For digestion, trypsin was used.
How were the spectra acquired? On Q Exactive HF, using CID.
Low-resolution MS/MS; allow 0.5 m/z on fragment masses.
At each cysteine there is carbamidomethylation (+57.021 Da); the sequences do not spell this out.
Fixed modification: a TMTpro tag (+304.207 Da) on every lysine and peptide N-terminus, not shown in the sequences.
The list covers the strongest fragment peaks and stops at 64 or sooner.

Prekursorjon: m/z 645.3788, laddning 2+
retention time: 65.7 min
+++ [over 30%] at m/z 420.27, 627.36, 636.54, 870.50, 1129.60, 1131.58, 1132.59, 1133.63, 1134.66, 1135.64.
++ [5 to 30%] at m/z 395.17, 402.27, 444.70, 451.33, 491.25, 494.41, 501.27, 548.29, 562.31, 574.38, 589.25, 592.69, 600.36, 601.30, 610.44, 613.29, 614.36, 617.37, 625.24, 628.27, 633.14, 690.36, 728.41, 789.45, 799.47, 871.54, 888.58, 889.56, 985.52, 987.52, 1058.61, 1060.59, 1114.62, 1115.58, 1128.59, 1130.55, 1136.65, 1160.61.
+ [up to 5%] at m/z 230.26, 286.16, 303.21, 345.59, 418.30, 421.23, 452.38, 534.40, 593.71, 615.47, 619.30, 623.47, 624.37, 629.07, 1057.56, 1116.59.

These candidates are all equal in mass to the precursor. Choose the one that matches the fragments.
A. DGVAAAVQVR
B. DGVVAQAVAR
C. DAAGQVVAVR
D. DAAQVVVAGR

D = DAAQVVVAGR. Looking at matched b and y ions, we get 7 for A, 5 for B, 10 for C and 16 for D.

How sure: 0.99
Peak assignments:
y3: 303.21
y4: 402.27
y5: 501.27
y6: 600.36
y7: 728.41
y8: 799.47
y9: 870.50
b1: 420.27
b2: 491.25
b3: 562.31
b4: 690.36
b5: 789.45
b6: 888.58
b7: 987.52
b8: 1058.61
b9: 1115.58
y3-NH3: 286.16
a3: 534.40
parent-H2O(2+): 636.54
b1+i: 421.23
y9+i: 871.54
b6+i: 889.56
b9+i: 1116.59